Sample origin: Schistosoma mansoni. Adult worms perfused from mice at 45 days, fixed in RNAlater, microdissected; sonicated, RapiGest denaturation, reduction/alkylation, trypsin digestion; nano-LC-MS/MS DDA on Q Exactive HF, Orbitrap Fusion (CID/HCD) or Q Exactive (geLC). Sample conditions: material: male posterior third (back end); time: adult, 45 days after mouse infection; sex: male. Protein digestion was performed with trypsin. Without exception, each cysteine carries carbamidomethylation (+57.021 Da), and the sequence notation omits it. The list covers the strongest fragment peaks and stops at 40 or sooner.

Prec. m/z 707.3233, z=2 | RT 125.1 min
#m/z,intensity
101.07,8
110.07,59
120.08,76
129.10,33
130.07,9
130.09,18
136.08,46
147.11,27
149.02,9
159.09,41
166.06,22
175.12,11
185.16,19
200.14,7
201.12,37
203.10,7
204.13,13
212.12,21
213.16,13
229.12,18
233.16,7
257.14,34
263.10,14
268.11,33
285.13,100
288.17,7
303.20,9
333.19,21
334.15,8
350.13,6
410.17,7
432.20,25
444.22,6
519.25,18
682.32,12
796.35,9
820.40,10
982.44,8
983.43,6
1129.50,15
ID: FHFWNYGEWK (confident, 99%)
Modified residues: none
Molecular formula: C72H84N16O15
Theoretical neutral mass: 1412.6302 Da
Mass error: +1.3 ppm
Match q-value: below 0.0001
Precursor neutral mass: 1412.632 Da
Stretches of unproven order: F1-H2, G7-E8
Annotated peaks: 147.11 (y1), 333.19 (y2), 519.25 (y4), 682.32 (y5), 796.35 (y6), 982.44 (y7), 1129.50 (y8), 285.13 (b2), 432.20 (b3), 129.10 (y1-H2O), 130.09 (y1-NH3), 444.22 (y3-H2O), 257.14 (a2), 350.13 (internal YGE), 110.07 (H immonium), 120.08 (F immonium), 136.08 (Y immonium), 159.09 (W immonium)